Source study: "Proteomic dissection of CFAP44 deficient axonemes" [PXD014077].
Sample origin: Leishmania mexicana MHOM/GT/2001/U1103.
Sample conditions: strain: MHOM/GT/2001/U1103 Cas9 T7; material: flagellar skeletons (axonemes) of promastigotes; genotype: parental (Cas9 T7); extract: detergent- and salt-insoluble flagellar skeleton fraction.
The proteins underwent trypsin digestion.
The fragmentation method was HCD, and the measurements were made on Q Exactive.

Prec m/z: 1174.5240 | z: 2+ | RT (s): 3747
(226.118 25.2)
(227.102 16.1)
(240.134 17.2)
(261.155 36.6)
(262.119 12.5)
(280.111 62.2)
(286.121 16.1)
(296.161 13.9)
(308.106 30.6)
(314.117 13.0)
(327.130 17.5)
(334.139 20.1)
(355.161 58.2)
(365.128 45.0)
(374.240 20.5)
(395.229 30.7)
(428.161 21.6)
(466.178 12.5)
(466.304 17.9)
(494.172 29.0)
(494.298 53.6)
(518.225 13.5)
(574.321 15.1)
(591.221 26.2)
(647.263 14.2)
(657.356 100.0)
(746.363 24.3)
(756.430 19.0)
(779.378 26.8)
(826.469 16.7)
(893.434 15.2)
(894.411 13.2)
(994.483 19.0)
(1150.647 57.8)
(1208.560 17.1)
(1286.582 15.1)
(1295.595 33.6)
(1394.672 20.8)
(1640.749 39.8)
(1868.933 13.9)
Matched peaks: y3 = 261.155; a2 = 280.111; b2 = 308.106; internal FGE = 334.139; internal PQE = 355.161; b3 = 365.128; y4 = 374.240; a4 = 466.178; b4 = 494.172; internal PQEY = 518.225; y6 = 574.321; internal PQEYE = 647.263; y8 = 746.363; y9 = 893.434; y10 = 994.483; y12 = 1286.582; y15 = 1640.749
Proposed sequence: C(cam)FGELTPQEYETFGDEAIGGK
Reliability: 99%
Alternatives: none in contention
Chemical formula: C103H150N24O37S; Bonds covered: 11 of 20; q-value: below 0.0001; Order not shown by the fragments: C1-F2, L5-T6, P7-E9, Y10-E11, G14-D15, E16-A17, G19-K21